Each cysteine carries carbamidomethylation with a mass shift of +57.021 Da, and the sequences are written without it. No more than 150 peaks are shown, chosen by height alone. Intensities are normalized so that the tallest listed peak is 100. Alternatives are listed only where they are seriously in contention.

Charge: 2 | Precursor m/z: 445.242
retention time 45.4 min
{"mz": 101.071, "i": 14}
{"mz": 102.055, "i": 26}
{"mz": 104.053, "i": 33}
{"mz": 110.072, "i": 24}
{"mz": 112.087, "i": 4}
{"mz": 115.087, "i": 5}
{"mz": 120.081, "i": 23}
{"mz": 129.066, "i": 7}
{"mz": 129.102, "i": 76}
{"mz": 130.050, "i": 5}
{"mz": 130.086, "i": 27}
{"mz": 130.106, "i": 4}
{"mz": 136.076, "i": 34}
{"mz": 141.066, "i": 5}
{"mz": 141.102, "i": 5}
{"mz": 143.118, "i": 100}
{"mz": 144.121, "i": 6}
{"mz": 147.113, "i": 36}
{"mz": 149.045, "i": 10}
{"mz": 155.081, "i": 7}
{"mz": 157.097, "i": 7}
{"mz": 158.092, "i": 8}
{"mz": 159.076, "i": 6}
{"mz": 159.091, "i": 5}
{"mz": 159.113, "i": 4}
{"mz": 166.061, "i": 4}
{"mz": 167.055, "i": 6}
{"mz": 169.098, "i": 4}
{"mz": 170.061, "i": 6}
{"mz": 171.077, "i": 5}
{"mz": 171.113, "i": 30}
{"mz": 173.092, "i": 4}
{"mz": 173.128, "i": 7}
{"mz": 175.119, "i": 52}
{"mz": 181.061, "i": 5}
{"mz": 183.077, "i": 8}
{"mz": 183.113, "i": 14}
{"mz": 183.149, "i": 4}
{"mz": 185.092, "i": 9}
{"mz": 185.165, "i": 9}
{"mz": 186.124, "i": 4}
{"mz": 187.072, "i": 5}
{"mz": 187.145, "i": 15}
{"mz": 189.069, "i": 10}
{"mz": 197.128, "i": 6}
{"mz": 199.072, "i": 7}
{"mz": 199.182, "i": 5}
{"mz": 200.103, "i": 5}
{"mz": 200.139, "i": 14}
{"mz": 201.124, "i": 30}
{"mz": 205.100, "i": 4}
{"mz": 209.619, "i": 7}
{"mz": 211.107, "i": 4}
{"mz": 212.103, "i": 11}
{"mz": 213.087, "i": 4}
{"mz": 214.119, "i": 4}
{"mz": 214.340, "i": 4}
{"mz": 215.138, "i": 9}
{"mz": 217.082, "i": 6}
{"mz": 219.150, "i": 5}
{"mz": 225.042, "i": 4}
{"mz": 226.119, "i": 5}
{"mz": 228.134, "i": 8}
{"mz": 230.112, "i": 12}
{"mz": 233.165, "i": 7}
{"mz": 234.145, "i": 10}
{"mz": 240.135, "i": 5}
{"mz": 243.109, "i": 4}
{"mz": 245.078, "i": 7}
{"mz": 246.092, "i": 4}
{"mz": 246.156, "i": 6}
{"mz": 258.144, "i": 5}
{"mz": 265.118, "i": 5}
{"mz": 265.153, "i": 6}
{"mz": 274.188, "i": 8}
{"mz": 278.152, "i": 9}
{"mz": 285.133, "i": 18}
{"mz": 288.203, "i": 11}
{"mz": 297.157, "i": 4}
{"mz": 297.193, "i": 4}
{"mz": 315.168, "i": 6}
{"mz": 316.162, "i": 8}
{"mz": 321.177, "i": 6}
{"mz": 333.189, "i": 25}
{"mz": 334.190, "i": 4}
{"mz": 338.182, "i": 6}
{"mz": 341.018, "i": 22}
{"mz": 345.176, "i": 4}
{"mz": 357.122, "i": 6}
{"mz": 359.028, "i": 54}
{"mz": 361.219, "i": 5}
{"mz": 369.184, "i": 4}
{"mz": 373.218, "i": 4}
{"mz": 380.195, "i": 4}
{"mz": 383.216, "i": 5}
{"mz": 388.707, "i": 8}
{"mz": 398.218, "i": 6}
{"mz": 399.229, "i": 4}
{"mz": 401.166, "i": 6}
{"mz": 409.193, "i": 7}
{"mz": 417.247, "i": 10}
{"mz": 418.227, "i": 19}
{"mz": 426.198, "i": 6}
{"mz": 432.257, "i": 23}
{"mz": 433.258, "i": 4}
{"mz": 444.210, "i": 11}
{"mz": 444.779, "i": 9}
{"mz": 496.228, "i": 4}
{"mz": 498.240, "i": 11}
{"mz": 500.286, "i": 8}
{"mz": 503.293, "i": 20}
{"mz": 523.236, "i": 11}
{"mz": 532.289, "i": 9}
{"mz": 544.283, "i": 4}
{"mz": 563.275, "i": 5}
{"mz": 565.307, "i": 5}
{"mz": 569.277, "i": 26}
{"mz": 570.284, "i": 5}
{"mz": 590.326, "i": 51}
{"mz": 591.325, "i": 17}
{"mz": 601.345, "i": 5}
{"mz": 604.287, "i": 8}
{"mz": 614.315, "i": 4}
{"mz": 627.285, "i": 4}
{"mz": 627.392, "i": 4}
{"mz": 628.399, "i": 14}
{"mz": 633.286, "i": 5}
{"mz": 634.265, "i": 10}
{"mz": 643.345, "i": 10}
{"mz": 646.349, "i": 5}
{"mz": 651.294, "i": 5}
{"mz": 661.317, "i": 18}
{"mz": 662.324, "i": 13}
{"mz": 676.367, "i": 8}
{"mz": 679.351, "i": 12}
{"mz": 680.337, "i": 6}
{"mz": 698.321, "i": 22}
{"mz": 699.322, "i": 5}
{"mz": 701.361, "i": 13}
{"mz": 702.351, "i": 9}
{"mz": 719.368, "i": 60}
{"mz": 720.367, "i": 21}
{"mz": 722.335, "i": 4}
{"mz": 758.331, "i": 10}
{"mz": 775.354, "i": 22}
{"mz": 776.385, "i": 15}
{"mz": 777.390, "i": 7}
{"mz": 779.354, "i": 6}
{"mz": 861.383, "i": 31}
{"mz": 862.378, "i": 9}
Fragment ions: {"102.055": "imm. E", "112.087": "imm. R-NH3", "143.118": "a2", "144.121": "a2 13C", "158.092": "y1-NH3", "171.113": "b2", "175.119": "y1", "240.135": "internal-SAV-H2O", "246.156": "y2", "258.144": "internal-SAV", "316.162": "y3-NH3", "333.189": "y3", "334.190": "y3 13C", "345.176": "internal-SAVS", "432.257": "y4", "433.258": "y4 13C", "503.293": "y5", "590.326": "y6", "591.325": "y6 13C", "701.361": "y7-H2O", "719.368": "y7", "720.367": "y7 13C"}
Candidate: GIESAVSAR [99%]
Modifications: none; Explained intensity: 28%; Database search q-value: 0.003; Protein match: MICOS complex subunit MIC60 (DPMN_163049, A0A9D4EQH3); Stretches of unproven order: G1-I2
Apparently also in the isolation window: AKDEIGAQNMMK [z=3] - y1 147.113, b2 200.139, y2 278.152, b3 315.168, y3 409.193, b4 444.210, y4 523.236, b6 614.315, y5 651.294, y6 722.335, y7 779.354

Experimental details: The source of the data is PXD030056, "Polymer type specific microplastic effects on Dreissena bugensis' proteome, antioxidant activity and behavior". The specimen is from Dreissena rostriformis bugensis. Sample conditions: material: digestive gland. Enzymatic digestion was performed using trypsin. The instrument used was Q Exactive HF-X.